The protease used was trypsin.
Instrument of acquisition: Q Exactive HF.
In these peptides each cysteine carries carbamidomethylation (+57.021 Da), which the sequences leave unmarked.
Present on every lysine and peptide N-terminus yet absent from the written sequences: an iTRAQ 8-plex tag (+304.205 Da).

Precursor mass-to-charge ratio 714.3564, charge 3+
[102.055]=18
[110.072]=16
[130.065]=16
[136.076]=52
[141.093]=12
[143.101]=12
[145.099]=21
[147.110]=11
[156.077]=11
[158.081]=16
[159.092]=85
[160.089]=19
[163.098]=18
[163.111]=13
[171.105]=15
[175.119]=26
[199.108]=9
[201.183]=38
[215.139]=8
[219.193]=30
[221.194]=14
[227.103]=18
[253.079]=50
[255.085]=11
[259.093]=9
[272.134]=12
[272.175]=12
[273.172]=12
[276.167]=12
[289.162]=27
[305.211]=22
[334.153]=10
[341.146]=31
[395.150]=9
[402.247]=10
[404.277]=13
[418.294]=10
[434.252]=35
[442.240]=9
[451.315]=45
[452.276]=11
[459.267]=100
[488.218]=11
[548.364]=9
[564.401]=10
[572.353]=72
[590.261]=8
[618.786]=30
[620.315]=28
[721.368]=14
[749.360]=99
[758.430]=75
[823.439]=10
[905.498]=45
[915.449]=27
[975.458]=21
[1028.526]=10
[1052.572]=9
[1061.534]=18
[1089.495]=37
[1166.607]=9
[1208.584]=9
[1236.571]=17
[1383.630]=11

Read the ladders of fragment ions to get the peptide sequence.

In neutral form, the 3+ precursor at m/z 714.3564 has a mass of 2140.047 Da.

We read the y series from the C-terminus, starting from water plus a proton (19.018):
y1 175.119: +156.101 = R
y? 289.162: +114.043 = maybe N, or G + G
y? 402.247: +113.085 = L/I
y? 459.267: +57.020 = G
y? 572.353: +113.086 = L/I
y? 758.430: +186.077 = W
y? 905.498: +147.068 = F
y? 1052.572: +147.074 = F
y? 1166.607: +114.035 = N
From the end of the y ladder to the whole peptide (MH+): 974.45 = a gap (residues unknown)

The b series goes from the N-terminus, and its starting value is a proton (1.007):
b1 434.252: +433.245 = E with the terminal +304.21
b? 620.315: +186.063 = a gap that may be W, or A + D, or E + G (this step gives no order)
b? 749.360: +129.045 = E
b? 975.458: +226.098 = a gap that may be E + P (this step gives no order)
b? 1089.495: +114.037 = N
b? 1236.571: +147.076 = F
b? 1383.630: +147.059 = F

Together the steps give E[186.063 Da]E[226.098 Da]NFFWLGL[114.043 Da]R, with each open stretch written as its mass. I and L are not distinguished.

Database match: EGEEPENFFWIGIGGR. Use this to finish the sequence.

The gap of 186.063 is GE, calculated 186.064.
The gap of 226.098 is PE, calculated 226.095.
The gap of 114.043 is GG, calculated 114.043.
The peptide's calculated mass is 2140.053 Da.

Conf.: 99%
Fragment annotation: {"y1": 175.119, "y3": 289.162, "y4": 402.247, "y5": 459.267, "y6": 572.353, "y7": 758.430, "y8": 905.498, "y9": 1052.572, "y10": 1166.607, "b1": 434.252, "b3": 620.315, "b4": 749.360, "b6": 975.458, "b7": 1089.495, "b8": 1236.571, "b9": 1383.630, "y3-NH3": 272.134, "y5-NH3": 442.240, "a4": 721.368, "internal EP-CO": 199.108, "internal EP": 227.103, "internal EE": 259.093, "internal FW": 334.153, "internal PEN": 341.146, "Imm-E": 102.055, "Imm-W": 159.092, "cleaved tag": 305.211}